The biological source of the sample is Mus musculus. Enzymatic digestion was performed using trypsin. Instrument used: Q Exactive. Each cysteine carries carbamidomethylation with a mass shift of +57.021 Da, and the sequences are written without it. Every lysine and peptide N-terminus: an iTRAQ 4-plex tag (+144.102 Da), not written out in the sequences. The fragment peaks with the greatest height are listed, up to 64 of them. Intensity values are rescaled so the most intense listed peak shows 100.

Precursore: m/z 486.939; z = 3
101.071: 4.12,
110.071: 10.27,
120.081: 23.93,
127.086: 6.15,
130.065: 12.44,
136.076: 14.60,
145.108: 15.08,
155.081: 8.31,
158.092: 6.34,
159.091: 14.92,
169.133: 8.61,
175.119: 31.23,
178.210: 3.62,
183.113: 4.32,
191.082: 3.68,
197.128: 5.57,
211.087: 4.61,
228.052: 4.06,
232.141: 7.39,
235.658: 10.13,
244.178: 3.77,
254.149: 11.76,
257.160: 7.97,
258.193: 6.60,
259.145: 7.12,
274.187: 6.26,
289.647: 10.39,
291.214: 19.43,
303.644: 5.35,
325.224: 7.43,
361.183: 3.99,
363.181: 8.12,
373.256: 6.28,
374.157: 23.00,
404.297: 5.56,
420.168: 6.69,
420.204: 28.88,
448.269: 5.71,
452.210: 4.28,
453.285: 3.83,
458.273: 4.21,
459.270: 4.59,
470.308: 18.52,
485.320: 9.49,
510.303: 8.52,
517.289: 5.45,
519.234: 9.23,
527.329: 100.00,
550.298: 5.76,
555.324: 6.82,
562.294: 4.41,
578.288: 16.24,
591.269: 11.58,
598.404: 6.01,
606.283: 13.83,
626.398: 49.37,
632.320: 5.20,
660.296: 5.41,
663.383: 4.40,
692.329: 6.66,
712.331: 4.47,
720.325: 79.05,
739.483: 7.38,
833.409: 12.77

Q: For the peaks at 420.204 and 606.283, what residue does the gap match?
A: A difference of 186.079 is observed; it matches tryptophan (W), residue mass 186.079.

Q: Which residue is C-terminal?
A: The residue is arginine (R).

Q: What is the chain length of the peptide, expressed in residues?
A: Its length is 12 residues.

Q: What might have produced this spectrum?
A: SMGWNLVGPVVR (confidence 0.99)

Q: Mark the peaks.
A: 127.086 = internal-GP-28, 145.108 = intact tag, 155.081 = internal-GP, 158.092 = y1-17, 159.091 = imm(W), 169.133 = internal-PV-28, 175.119 = y1, 197.128 = internal-PV, 232.141 = b1, 235.658 = y4^2, 254.149 = internal-VGP, 257.160 = y2-17, 274.187 = y2, 363.181 = b2, 373.256 = y3, 420.204 = b3, 453.285 = y4-17, 470.308 = y4, 510.303 = y5-17, 527.329 = y5, 578.288 = a4, 606.283 = b4, 626.398 = y6, 692.329 = a5, 720.325 = b5, 739.483 = y7, 833.409 = b6

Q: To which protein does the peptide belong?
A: Glomulin (Glmn, Q8BZM1), residues 60 to 71.